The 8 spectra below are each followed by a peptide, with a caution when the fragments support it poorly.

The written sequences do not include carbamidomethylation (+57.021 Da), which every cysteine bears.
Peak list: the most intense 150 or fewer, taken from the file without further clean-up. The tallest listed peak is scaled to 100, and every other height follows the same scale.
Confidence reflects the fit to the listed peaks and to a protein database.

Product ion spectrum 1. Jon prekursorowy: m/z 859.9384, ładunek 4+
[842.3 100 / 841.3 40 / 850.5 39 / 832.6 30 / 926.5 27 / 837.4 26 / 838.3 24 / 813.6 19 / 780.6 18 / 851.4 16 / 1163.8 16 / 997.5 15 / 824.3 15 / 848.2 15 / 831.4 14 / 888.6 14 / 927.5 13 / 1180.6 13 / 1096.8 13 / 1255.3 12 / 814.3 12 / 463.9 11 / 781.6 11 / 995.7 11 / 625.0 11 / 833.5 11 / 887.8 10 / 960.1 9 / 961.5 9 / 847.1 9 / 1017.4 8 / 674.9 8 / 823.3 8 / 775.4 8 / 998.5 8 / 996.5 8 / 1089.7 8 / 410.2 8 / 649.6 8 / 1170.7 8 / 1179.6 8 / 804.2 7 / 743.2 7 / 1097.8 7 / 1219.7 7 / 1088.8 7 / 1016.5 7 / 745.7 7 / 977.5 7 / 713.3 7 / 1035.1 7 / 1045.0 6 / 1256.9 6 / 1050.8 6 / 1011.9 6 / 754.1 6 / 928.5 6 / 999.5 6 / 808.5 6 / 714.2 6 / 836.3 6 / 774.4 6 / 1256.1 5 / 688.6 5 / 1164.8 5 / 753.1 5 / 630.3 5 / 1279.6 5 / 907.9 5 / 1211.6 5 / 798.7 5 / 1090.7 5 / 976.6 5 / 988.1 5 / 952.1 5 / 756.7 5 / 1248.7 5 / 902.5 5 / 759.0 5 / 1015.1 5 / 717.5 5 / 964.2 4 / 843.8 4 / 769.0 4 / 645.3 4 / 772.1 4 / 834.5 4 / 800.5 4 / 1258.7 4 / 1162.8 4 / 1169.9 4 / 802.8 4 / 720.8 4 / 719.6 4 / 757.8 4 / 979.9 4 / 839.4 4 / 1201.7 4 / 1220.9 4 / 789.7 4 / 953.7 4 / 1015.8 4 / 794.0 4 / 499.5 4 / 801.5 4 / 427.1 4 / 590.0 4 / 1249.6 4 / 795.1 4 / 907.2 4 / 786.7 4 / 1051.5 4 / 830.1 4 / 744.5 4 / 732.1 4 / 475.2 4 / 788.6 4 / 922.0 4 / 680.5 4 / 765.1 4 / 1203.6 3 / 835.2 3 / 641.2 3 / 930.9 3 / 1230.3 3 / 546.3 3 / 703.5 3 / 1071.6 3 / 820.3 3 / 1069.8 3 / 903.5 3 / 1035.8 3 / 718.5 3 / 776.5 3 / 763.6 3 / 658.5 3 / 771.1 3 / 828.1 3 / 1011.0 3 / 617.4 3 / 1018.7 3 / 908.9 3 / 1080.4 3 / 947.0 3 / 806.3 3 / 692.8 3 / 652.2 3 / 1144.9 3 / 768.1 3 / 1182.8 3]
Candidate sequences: {"KDAAAAKPALPAGADPNDPFAM[+15.9949]SDVAPLAVAAADAK as its M+2 isotope": 0.98}
Mods: oxidation on M22; Share of listed intensity explained: 21%; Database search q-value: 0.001
Explained peaks: 832.6: y_17++ | 926.5: y_10+ | 813.6: b_25+++ | 780.6: b_17++ or b_24+++ | 997.5: y_11+ | 824.3: b_9+ | 927.5: y_10+ 13C | 1096.8: y_12+ | 1255.3: b_26++ | 463.9: y_10++ | 995.7: y_20++ or b_21++ | 960.1: b_20++ | 1017.4: y_32+++ or b_11-NH3+ | 674.9: b_15++ | 998.5: y_11+ 13C | 1097.8: y_12+ 13C | 1211.6: y_13+ | 645.3: y_7+ | 475.2: y_5+ | 546.3: y_6+

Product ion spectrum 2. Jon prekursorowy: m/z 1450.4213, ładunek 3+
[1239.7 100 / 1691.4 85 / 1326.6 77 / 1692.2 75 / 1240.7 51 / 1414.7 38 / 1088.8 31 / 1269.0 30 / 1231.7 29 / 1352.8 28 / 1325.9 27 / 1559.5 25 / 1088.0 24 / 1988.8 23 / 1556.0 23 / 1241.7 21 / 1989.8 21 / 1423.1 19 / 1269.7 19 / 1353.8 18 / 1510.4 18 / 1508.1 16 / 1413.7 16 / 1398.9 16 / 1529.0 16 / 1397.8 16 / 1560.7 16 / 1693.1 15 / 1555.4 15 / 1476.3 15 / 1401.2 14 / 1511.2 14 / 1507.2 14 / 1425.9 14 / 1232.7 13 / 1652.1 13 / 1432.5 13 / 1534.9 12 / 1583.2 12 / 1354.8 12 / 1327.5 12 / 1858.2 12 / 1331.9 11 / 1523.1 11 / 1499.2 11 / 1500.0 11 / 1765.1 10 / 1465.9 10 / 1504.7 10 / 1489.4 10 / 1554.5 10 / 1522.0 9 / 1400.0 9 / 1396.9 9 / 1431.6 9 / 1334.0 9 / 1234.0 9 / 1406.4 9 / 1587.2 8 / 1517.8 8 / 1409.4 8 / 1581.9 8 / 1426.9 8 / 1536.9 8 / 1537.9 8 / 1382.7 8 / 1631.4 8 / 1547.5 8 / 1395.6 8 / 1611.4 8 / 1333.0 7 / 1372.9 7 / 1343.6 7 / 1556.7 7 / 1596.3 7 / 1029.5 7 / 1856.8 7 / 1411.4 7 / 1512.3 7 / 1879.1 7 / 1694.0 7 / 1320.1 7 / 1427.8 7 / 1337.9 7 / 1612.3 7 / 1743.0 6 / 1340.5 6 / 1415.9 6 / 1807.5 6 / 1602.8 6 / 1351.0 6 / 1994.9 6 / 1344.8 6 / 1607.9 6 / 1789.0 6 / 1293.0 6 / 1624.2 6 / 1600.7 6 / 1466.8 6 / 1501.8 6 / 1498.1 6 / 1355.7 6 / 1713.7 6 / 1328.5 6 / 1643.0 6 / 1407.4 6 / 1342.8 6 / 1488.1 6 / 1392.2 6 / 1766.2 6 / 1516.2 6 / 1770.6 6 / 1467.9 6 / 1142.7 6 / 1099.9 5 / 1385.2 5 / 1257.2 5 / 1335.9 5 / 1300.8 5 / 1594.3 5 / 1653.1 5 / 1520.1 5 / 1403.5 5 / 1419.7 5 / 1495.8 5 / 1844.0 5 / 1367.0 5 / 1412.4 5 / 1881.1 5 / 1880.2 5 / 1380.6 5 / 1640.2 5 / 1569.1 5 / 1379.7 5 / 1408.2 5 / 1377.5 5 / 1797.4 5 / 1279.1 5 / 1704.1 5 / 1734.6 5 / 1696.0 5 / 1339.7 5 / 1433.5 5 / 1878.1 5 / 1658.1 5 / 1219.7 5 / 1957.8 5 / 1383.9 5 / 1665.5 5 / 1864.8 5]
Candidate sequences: {"EKTTIETEALDPSLIFEQEPAQILDALLPLYMSSCLLR as its M+1 isotope": 0.85}
Mods: only the fixed ones; Share of listed intensity explained: 23%; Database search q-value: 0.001
Explained peaks: 1239.7: y_10+ | 1240.7: y_10+ 13C | 1231.7: b_11+ | 1352.8: y_11+ | 1559.5: y_27++ | 1088.0: b_19++ or y_19++ | 1353.8: y_11+ 13C | 1529.0: b_14+ | 1397.8: b_13-H2O+ or b_25-H2O++ | 1555.4: b_28++ | 1232.7: b_11+ 13C | 1499.2: b_27++ | 1765.1: y_15+ | 1465.9: y_12+ | 1536.9: y_13+ | 1537.9: y_13+ 13C | 1029.5: y_8+ | 1789.0: b_16+ | 1466.8: y_12+ 13C | 1766.2: y_15+ 13C | 1142.7: y_9+ | 1878.1: y_16+

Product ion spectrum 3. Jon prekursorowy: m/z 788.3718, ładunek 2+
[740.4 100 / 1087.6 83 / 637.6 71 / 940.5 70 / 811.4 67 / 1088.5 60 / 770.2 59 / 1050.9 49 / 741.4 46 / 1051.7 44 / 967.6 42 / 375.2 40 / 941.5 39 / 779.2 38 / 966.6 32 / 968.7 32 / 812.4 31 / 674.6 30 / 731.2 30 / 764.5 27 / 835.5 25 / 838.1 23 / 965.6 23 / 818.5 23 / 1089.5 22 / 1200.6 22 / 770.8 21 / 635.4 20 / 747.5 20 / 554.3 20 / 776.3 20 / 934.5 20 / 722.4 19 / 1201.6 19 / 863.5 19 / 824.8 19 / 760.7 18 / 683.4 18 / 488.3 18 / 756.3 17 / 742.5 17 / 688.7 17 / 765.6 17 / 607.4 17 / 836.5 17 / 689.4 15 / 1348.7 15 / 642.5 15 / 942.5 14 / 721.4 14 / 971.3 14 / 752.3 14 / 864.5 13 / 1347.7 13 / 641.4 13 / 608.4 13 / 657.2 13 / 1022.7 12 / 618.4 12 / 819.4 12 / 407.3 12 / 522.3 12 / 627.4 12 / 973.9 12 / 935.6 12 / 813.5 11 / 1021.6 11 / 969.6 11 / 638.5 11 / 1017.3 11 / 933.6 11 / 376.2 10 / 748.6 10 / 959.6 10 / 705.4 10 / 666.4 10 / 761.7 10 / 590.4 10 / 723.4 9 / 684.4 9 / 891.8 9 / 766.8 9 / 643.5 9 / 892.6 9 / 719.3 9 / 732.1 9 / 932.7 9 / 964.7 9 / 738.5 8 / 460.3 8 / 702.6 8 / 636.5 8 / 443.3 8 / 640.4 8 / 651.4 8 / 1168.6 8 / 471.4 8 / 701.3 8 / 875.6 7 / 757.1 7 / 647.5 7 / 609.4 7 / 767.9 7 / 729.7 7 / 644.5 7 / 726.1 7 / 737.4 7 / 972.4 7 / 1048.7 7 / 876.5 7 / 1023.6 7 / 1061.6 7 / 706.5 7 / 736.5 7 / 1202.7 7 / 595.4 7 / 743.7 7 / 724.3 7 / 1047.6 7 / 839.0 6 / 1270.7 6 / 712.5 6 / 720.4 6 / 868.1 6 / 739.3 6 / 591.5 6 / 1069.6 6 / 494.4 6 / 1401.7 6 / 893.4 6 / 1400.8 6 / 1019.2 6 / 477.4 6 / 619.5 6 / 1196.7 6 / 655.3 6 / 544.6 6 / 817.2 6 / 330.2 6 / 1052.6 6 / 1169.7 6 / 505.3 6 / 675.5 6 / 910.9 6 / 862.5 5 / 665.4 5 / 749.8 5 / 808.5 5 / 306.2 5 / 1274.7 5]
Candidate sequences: {"INFLFEAGEM[+15.9949]TMR as its M+1 isotope": 0.95}
Mods: oxidation on M10; Share of listed intensity explained: 43%; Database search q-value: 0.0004
Explained peaks: 740.4: y_6+ | 1087.6: y_9+ | 940.5: y_8+ | 811.4: y_7+ | 1088.5: y_9+ 13C | 741.4: y_6+ 13C | 375.2: b_3+ | 941.5: y_8+ 13C | 779.2: prec-H2O++ | 812.4: y_7+ 13C | 674.6: y_11++ | 764.5: b_6+ | 835.5: b_7+ | 818.5: b_7-NH3+ | 1200.6: y_10+ | 635.4: b_5+ | 554.3: y_4+ | 722.4: y_6-H2O+ or y_12-H2O++ | 1201.6: y_10+ 13C | 683.4: y_5+ | 488.3: b_4+ | 765.6: b_6+ 13C | 607.4: a_5+ | 836.5: b_7+ 13C | 1347.7: y_11+ | 618.4: b_5-NH3+ | 819.4: b_7-NH3+ 13C | 407.3: y_3+ | 1021.6: b_9+ | 376.2: b_3+ 13C | 684.4: y_5+ 13C | 460.3: a_4+ | 636.5: b_5+ 13C | 1168.6: b_10+ | 471.4: b_4-NH3+ | 875.6: b_8-NH3+ | 736.5: a_6+ | 1069.6: y_9-H2O+ | 1401.7: b_12+ 13C | 1400.8: b_12+ | 619.5: b_5-NH3+ 13C | 1169.7: b_10+ 13C | 306.2: y_2+

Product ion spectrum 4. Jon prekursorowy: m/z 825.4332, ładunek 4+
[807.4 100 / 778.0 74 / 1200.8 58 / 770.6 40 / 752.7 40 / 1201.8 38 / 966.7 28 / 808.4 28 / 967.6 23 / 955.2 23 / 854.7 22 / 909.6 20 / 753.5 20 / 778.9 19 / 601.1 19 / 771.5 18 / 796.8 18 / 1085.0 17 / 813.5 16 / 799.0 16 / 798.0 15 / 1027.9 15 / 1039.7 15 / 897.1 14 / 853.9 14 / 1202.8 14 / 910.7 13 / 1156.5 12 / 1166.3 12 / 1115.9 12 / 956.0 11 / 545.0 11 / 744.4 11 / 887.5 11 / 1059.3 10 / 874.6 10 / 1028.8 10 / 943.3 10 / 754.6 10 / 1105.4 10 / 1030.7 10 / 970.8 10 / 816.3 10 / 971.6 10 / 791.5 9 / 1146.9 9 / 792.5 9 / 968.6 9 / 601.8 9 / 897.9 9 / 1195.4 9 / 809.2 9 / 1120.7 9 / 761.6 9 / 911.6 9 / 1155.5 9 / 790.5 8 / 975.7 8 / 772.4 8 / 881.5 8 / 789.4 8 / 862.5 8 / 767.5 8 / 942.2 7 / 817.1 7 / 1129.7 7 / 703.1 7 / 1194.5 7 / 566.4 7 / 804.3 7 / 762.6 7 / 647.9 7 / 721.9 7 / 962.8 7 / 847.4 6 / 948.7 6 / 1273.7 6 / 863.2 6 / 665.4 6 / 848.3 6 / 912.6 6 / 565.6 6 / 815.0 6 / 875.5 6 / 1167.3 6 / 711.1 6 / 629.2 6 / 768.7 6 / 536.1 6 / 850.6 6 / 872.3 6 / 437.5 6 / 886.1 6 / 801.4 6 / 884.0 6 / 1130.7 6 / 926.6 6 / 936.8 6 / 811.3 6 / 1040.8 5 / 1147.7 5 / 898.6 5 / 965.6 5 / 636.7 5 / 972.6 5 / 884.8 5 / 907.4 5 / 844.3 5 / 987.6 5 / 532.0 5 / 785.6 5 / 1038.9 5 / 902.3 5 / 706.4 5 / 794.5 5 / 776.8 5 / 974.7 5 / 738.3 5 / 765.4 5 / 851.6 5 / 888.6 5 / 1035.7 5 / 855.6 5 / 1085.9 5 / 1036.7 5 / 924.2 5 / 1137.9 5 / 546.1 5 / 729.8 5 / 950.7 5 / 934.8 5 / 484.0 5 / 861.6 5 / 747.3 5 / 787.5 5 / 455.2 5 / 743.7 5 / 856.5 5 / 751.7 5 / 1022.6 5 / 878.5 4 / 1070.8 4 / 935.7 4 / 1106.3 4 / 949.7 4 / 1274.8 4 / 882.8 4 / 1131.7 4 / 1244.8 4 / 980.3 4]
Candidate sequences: {"DRVYAGVLITMQ[+0.9840]RPPNAGLNYGPFVEYVR as its M+2 isotope": 0.40, "DRVYAGVLITMQRPPN[+0.9840]AGLNYGPFVEYVR as its M+2 isotope": 0.20, "DRVYAGVLITMQRPPNAGLNYGPFVEYVR as its M+3 isotope": 0.20, "DRVYAGVLITMQRPPNAGLN[+0.9840]YGPFVEYVR as its M+2 isotope": 0.05}
Explained peaks, taking the likeliest candidate: 778.0: b_21+++ | 770.6: y_20+++ | 752.7: b_13++ | 966.7: y_8+ or y_17-NH3++ | 909.6: y_7+ | 1085.0: b_20++ | 1027.9: b_19++ | 1039.7: y_18++ | 897.1: y_16++ | 910.7: y_7+ 13C | 1166.3: b_21++ | 545.0: b_10++ | 874.6: b_8+ | 1105.4: y_19++ | 1155.5: y_20++ | 665.4: y_5+ | 875.5: b_8+ 13C | 987.6: b_9+

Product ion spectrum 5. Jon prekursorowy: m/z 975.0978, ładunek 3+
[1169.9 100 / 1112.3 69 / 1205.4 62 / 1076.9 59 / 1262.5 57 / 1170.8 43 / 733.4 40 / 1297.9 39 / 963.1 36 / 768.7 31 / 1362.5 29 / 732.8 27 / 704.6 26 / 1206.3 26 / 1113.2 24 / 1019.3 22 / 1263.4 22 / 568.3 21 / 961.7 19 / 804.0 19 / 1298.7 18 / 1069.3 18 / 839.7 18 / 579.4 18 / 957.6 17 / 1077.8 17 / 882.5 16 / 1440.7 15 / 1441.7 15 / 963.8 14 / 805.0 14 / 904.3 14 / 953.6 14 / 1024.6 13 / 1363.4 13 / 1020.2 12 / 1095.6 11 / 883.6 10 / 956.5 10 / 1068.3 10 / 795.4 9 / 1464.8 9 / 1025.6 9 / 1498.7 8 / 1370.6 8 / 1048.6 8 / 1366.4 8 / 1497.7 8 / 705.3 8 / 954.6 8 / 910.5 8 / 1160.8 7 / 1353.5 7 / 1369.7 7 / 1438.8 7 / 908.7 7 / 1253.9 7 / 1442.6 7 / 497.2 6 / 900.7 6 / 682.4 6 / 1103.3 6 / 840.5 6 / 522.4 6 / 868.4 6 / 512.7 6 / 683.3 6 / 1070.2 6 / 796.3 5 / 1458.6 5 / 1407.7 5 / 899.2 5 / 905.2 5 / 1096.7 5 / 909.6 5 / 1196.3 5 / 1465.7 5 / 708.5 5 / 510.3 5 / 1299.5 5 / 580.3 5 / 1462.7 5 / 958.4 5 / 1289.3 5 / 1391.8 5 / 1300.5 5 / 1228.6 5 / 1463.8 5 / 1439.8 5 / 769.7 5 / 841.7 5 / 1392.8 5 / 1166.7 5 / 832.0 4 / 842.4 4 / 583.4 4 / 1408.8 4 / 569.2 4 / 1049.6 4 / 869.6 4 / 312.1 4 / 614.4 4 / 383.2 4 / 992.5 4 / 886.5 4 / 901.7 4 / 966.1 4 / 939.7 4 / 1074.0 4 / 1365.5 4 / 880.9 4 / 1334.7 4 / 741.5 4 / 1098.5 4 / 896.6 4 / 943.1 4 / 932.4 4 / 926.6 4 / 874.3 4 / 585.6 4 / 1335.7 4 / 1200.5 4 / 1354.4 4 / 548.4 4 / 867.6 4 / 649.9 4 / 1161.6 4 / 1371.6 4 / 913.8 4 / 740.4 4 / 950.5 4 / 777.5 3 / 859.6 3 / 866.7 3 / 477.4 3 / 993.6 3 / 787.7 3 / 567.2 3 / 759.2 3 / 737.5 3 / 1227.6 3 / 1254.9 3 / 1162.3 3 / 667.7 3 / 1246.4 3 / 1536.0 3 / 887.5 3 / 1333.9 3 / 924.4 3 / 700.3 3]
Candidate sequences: {"QAEANADADDDEAAAGPGSAAAASSEGPLHR as its M+1 isotope": 0.99}
Mods: none; Share of listed intensity explained: 51%; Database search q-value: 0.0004
Explained peaks: 1169.9: y_25++ | 1112.3: y_24++ | 1205.4: y_26++ | 1076.9: y_23++ | 1262.5: y_27++ | 1297.9: y_28++ | 768.7: y_17++ | 1362.5: y_29++ | 732.8: y_16++ | 704.6: y_15++ | 1019.3: y_22++ | 568.3: b_6-NH3+ | 961.7: y_21++ | 804.0: y_18++ or y_26+++ | 839.7: y_19++ | 579.4: y_5+ | 882.5: y_8+ | 904.3: y_20++ | 953.6: y_9+ | 1024.6: y_10+ | 1095.6: y_11+ | 883.6: y_8+ 13C | 795.4: y_7+ | 1464.8: y_16+ | 1025.6: y_10+ 13C | 1370.6: b_14-NH3+ | 954.6: y_9+ 13C | 522.4: y_4+ | 796.3: y_7+ 13C | 1458.6: b_15+ | 1407.7: y_15+ | 1096.7: y_11+ 13C | 1465.7: y_16+ 13C | 708.5: y_6+ | 580.3: y_5+ 13C | 1166.7: y_12+ | 1408.8: y_15+ 13C | 569.2: b_6-NH3+ 13C | 886.5: b_9+ | 1371.6: b_14-NH3+ 13C | 700.3: b_7+

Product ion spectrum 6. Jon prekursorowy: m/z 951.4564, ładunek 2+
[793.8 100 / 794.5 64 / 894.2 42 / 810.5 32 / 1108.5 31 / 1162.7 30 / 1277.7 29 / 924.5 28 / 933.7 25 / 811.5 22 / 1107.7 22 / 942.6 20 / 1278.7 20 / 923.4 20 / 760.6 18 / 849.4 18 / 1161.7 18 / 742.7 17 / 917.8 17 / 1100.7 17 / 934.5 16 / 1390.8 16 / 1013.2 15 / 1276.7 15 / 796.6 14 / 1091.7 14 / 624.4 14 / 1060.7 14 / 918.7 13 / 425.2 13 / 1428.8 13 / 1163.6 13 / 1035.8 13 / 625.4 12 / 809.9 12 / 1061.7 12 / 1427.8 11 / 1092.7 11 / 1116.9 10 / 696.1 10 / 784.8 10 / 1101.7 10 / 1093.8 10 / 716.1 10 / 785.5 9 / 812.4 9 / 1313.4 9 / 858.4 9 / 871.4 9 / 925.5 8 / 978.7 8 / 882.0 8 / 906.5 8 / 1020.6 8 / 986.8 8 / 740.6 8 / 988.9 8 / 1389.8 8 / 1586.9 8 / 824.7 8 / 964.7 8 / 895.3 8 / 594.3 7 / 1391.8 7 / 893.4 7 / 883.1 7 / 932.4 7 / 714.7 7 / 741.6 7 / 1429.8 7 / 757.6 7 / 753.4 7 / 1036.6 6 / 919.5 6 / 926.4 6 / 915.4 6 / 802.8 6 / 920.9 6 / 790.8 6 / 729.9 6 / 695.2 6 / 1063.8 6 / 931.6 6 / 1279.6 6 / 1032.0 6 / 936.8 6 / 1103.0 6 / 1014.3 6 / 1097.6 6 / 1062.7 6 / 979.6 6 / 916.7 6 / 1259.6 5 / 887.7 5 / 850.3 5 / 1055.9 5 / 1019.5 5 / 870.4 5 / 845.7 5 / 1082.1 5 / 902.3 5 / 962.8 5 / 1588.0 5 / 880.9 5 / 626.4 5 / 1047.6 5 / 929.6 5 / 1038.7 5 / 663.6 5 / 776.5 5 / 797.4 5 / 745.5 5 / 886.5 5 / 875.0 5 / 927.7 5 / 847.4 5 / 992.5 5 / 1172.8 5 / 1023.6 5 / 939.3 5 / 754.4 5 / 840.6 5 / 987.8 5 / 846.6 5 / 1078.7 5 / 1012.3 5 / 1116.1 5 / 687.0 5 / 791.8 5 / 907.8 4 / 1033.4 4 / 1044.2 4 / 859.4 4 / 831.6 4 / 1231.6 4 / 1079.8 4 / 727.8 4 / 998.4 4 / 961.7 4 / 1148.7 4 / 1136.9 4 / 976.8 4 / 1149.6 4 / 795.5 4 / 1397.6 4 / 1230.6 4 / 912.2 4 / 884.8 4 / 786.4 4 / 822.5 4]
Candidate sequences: {"DAEPVLDTHLGEGSSAFR as its M+1 isotope": 0.99}
Mods: none; Share of listed intensity explained: 20%; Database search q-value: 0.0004
Explained peaks: 793.8: y_15++ | 810.5: y_8+ | 1277.7: b_12+ | 1278.7: b_12+ 13C | 1161.7: y_11+ | 1276.7: y_12+ | 1091.7: b_10+ | 624.4: y_6+ | 1060.7: y_10+ | 1092.7: b_10+ 13C | 978.7: b_9+ | 906.5: y_9-NH3+ | 1389.8: y_13+ | 753.4: y_7+ | 979.6: b_9+ 13C | 1148.7: b_11+

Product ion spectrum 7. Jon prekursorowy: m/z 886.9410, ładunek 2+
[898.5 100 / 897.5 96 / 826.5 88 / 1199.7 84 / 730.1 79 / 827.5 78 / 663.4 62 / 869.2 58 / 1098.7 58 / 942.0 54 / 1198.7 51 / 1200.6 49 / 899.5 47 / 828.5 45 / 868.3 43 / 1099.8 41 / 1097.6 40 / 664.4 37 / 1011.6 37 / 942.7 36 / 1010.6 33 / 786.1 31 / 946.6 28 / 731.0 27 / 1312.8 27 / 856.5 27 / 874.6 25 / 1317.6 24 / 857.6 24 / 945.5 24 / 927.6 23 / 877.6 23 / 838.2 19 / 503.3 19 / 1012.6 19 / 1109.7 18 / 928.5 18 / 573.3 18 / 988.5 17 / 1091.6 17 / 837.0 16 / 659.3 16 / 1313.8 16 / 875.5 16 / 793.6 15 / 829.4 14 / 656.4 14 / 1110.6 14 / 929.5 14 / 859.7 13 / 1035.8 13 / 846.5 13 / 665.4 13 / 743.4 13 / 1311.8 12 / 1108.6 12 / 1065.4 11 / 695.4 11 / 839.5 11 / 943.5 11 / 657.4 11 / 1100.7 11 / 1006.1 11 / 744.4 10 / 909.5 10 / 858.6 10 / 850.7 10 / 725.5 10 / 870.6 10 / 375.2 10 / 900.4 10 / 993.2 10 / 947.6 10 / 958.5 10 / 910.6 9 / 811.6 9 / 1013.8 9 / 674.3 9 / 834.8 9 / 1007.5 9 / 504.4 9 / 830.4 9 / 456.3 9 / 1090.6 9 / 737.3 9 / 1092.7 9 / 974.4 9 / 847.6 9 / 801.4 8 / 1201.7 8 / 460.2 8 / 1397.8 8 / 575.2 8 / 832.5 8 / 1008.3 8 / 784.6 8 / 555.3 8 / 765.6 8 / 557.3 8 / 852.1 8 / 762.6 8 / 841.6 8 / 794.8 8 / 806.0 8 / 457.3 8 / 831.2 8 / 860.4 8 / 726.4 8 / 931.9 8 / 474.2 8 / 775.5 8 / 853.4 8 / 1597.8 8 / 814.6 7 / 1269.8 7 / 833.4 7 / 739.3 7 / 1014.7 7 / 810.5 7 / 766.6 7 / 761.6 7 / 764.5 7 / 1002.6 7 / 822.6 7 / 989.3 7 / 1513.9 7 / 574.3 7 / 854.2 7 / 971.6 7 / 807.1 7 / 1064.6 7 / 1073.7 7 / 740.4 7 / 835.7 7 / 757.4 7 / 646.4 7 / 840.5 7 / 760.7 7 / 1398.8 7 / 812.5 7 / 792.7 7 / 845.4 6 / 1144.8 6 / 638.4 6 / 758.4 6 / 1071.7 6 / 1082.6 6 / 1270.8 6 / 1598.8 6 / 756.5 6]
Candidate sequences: {"VSSGEITSLAYCQSIR as its M+2 isotope": 0.98}
Mods: only the fixed ones; Share of listed intensity explained: 24%; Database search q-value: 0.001
Explained peaks: 897.5: y_7+ | 826.5: y_6+ | 663.4: y_5+ | 1198.7: y_10+ | 1097.6: y_9+ | 1010.6: y_8+ | 856.5: b_9-H2O+ | 874.6: b_9+ | 945.5: b_10+ | 927.6: b_10-H2O+ | 503.3: y_4+ | 573.3: b_6+ | 875.5: b_9+ 13C | 656.4: b_7-H2O+ | 743.4: b_8-H2O+ | 1311.8: y_11+ | 1108.6: b_11+ | 375.2: y_3+ | 674.3: b_7+ | 1090.6: b_11-H2O+ | 460.2: b_5+ | 555.3: b_6-H2O+ | 574.3: b_6+ 13C

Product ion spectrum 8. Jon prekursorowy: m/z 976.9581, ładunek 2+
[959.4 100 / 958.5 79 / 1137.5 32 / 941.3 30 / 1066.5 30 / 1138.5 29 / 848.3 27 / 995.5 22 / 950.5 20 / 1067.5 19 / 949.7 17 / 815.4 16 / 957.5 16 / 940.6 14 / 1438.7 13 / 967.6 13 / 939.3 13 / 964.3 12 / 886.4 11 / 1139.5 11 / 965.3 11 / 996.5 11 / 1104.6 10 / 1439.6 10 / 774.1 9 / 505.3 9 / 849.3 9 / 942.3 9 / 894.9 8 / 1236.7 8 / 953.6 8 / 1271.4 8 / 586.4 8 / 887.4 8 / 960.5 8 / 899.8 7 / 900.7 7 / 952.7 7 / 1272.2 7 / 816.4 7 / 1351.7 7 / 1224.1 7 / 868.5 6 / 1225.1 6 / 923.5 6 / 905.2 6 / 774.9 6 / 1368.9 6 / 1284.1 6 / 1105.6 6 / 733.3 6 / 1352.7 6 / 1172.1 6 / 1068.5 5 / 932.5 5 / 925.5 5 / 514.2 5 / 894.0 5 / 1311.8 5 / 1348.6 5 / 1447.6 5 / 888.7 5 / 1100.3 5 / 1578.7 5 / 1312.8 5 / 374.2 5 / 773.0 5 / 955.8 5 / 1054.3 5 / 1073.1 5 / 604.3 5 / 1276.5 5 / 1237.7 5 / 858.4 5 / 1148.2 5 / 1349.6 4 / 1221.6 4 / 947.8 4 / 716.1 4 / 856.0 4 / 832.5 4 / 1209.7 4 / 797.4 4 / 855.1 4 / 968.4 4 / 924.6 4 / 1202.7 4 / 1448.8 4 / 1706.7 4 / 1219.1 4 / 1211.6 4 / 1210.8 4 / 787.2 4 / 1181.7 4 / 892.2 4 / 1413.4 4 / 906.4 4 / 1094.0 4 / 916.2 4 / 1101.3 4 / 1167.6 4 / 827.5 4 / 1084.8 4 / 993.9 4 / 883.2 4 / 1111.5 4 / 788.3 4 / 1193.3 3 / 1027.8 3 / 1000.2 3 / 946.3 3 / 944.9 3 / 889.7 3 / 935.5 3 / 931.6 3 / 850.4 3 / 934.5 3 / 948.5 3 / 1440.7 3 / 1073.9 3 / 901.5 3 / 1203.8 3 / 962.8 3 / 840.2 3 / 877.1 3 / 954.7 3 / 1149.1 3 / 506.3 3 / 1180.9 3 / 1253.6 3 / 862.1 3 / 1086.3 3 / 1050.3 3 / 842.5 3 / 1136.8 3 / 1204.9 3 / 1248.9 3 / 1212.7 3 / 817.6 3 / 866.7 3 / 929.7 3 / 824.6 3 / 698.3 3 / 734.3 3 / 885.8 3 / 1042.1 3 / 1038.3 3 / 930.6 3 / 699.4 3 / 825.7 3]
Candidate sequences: {"ADLDVSDVAAFDEVMQAR as its M+1 isotope": 0.99}
Mods: none; Share of listed intensity explained: 31%; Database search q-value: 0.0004
Explained peaks: 1137.5: y_10+ | 1066.5: y_9+ | 848.3: y_7+ | 995.5: y_8+ | 1067.5: y_9+ 13C | 815.4: b_8+ | 957.5: b_10+ | 1438.7: y_13+ | 967.6: prec-H2O++ | 886.4: b_9+ | 996.5: y_8+ 13C | 1104.6: b_11+ | 1439.6: y_13+ 13C | 505.3: y_4+ | 849.3: y_7+ 13C | 1236.7: y_11+ | 887.4: b_9+ 13C | 816.4: b_8+ 13C | 1351.7: y_12+ | 1105.6: b_11+ 13C | 733.3: y_6+ | 1352.7: y_12+ 13C | 514.2: b_5+ | 1348.6: b_13+ | 1447.6: b_14+ | 1578.7: b_15+ | 374.2: y_3+ | 604.3: y_5+ | 1237.7: y_11+ 13C | 1349.6: b_13+ 13C | 797.4: b_8-H2O+ | 1448.8: b_14+ 13C | 1706.7: b_16+ | 506.3: y_4+ 13C | 698.3: b_7-H2O+ | 734.3: y_6+ 13C

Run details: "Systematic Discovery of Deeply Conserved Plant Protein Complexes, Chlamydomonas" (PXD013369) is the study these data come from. Species: Chlamydomonas reinhardtii. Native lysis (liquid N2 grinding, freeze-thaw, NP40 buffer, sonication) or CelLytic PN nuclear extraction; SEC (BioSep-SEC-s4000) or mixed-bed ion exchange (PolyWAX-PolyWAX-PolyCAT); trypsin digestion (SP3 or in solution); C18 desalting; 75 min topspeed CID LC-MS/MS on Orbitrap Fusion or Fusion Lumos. Proteolysis was carried out with trypsin. Fragment tolerance: 0.5 m/z.